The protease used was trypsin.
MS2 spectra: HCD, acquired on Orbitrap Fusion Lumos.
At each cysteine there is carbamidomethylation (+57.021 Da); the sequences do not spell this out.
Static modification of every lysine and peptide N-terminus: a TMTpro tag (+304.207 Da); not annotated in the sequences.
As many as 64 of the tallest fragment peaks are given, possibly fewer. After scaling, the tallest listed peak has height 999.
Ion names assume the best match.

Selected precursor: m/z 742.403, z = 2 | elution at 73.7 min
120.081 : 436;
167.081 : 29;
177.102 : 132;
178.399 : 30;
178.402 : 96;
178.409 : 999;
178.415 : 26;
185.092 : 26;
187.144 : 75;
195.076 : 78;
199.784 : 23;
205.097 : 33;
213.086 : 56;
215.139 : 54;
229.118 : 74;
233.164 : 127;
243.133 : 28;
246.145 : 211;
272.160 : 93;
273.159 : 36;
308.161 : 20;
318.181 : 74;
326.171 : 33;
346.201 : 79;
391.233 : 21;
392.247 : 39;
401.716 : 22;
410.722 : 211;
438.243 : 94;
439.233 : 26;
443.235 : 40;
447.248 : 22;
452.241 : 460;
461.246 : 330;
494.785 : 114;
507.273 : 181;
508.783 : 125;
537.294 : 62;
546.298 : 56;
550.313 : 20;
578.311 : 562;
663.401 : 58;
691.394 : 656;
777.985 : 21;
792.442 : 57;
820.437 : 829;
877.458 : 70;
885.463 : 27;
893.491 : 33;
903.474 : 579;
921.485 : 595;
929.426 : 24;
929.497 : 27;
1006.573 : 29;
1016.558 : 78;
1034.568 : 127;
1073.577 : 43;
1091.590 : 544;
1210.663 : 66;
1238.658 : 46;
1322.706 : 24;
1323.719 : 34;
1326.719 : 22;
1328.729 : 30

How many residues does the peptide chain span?
A total of 11 residues.

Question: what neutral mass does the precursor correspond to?
In daltons, 1482.791, from (m/z − 1.00728) × 2.

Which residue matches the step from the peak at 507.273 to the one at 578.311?
For a gap of 71.038, the match is alanine (A), with residue mass 71.037.

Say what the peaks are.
[(120.08, "imm F"), (177.10, "internal-GF-CO"), (187.14, "internal-TL-CO"), (205.10, "internal-GF"), (215.14, "internal-TL"), (229.12, "y2-NH3"), (243.13, "internal-LE"), (246.15, "y2"), (272.16, "internal-TLG"), (318.18, "internal-LGF"), (392.25, "b1"), (507.27, "b2"), (550.31, "a3"), (578.31, "b3"), (663.40, "a4"), (691.39, "b4"), (792.44, "a5"), (820.44, "b5"), (893.49, "a6"), (903.47, "b6-H2O"), (921.49, "b6"), (1006.57, "a7"), (1016.56, "b7-H2O"), (1034.57, "b7"), (1073.58, "b8-H2O"), (1091.59, "b8"), (1210.66, "a9"), (1238.66, "b9")]

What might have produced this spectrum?
SDALETLGFLN
Confidence in the match: 0.99

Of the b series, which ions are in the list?
b1, b2, b3, b4, b5, b6, b7, b8 and b9.